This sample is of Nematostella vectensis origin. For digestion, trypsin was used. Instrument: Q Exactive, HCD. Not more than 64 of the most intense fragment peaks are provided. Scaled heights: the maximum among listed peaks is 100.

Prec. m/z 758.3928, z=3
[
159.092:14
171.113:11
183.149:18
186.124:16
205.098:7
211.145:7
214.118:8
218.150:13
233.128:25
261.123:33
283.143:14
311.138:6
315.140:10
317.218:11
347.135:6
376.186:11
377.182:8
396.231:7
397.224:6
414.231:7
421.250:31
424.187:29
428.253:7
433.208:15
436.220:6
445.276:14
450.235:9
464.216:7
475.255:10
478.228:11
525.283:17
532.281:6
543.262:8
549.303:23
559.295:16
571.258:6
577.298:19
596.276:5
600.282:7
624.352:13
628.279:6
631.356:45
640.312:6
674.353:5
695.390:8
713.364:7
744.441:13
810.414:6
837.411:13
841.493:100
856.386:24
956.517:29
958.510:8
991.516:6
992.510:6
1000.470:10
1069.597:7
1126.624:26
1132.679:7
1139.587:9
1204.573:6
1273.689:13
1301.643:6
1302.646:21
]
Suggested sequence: VGYSGIPYYFGLDPIWQVAK (99%)
Elemental formula: C112H157N23O28 | Intensity explained: 72% | Cleavages seen: 14 of 19 | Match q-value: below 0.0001 | Measured neutral mass: 2272.157 Da | Order not fixed by the main ion series: V1-G5, A19-K20
Marked peaks: 218.150 -> y(2) +AK | 317.218 -> y(3) +V | 445.276 -> y(4) +Q | 631.356 -> y(5) +W | 744.441 -> y(6) +I | 841.493 -> y(7) +P | 421.250 -> y(7)++ | 956.517 -> y(8) +D | 1069.597 -> y(9) +L | 1126.624 -> y(10) +G | 1273.689 -> y(11) +F | 464.216 -> b(5) | 577.298 -> b(6) +I | 674.353 -> b(7) +P | 837.411 -> b(8) +Y | 1000.470 -> b(9) +Y | 1204.573 -> b(11) +FG | 428.253 -> y(4)-NH3 | 436.220 -> a(5) | 549.303 -> a(6) | 171.113 -> int(GI) | 183.149 -> int(IP-CO) | 205.098 -> int(FG) | 211.145 -> int(IP) | 233.128 -> int(PY-CO) | 261.123 -> int(PY) | 283.143 -> int(YF-CO) | 311.138 -> int(YF) | 397.224 -> int(PIW) | 424.187 -> int(PYY) | 433.208 -> int(FGLD) | 525.283 -> int(PIWQ) | 571.258 -> int(PYYF) | 624.352 -> int(PIWQV) | 628.279 -> int(PYYFG) | 695.390 -> int(PIWQVA) | 159.092 -> Imm-W